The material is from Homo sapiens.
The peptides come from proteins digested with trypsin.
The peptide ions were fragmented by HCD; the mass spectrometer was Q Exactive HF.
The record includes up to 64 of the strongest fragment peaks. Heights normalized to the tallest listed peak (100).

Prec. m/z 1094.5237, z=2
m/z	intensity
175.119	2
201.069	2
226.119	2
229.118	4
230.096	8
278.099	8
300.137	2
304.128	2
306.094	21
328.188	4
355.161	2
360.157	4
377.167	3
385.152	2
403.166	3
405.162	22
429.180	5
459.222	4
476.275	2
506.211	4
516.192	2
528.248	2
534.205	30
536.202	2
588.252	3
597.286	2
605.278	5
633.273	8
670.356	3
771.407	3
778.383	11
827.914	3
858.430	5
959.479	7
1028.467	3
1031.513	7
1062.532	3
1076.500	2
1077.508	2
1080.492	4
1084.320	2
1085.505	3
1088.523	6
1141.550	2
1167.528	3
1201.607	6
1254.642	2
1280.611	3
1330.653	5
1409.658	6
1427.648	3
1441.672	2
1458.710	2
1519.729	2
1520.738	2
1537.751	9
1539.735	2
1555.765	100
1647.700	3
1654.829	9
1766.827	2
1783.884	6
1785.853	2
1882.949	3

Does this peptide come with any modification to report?
Yes. Present: propionamide on C1.

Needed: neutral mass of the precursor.
2187.033 Da; that is (m/z − 1.00728) times 2.

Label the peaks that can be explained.
y14 1555.765, b4 534.205, b3 405.162, b2 306.094, y14(2+) 778.383, y14-H2O 1537.751, y15 1654.829, a2 278.099, b5 633.273, y9 959.479, y11 1201.607, y10 1088.523, y16 1783.884, y12 1330.653, y8 858.430, a5 605.278, int(VEV) 328.188, a4 506.211, int(VE) 229.118, int(MVE) 360.157, y7 771.407, y17 1882.949, y6 670.356, a3 377.167, prec-H2O(2+) 1085.505, y15(2+) 827.914, int(PQE) 355.161, int(PQ) 226.119, b4-H2O 516.192, y4 476.275, y13 1458.710, y13-NH3 1441.672, int(PQELE) 597.286, y16-NH3 1766.827

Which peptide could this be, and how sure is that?
C[Propionamide]MVEVPQELETSTGHSLEK (confident)

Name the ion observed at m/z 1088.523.
For m/z 1088.523, the assignment is y10: the last 10 residues (ETSTGHSLEK), charge 1+.